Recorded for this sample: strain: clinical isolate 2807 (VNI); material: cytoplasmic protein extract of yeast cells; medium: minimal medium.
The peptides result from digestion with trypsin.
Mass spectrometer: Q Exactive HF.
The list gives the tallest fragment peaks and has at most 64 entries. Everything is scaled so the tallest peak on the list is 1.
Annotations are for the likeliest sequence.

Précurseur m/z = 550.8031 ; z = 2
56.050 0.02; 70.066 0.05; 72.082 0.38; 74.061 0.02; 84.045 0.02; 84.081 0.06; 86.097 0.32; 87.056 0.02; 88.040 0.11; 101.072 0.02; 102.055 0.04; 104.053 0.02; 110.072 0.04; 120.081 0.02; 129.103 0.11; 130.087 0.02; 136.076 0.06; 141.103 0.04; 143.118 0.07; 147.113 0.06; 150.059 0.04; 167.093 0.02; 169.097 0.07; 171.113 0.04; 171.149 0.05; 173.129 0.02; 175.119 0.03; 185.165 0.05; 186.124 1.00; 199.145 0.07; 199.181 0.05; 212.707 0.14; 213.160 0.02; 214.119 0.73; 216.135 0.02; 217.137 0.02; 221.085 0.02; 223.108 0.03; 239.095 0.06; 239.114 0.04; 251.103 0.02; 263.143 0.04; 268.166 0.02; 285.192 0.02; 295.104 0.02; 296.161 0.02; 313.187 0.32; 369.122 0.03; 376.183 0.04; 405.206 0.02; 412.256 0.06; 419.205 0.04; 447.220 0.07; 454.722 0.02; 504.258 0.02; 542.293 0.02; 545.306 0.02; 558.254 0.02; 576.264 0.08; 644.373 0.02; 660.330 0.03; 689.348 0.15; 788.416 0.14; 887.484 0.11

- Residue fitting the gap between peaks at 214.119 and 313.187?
  Measured gap 99.068 versus residue mass 99.068: a match to valine (V).

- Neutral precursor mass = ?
  Using (m/z − 1.00728) × 2, the mass is 1099.592 Da.

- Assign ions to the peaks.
  72.08 (V immonium), 84.05 (E-H2O immonium), 84.08 (K-NH3 immonium), 86.10 (L/I immonium), 87.06 (a1+), 88.04 (D immonium), 102.06 (E immonium), 129.10 (y1-H2O+), 130.09 (y1-NH3+), 147.11 (y1+), 171.15 (int(VV-CO)), 185.17 (int(VL-CO)), 186.12 (a2+), 199.15 (int(VV)), 213.16 (int(VL)), 214.12 (b2+), 285.19 (a3+), 296.16 (b3-NH3+), 313.19 (b3+), 376.18 (y3+), 412.26 (b4+), 447.22 (y4+), 542.29 (prec-NH3++), 558.25 (y5-H2O+), 576.26 (y5+), 689.35 (y6+), 788.42 (y7+), 887.48 (y8+)

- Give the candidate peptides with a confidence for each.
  {"NVVVLEANDK": "99%"}

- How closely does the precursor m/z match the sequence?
  The calculated m/z is 550.8009, so the error is +3.9 ppm.

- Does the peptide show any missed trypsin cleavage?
  Zero missed sites.

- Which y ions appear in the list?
  y1, y3, y4, y5, y6, y7 and y8.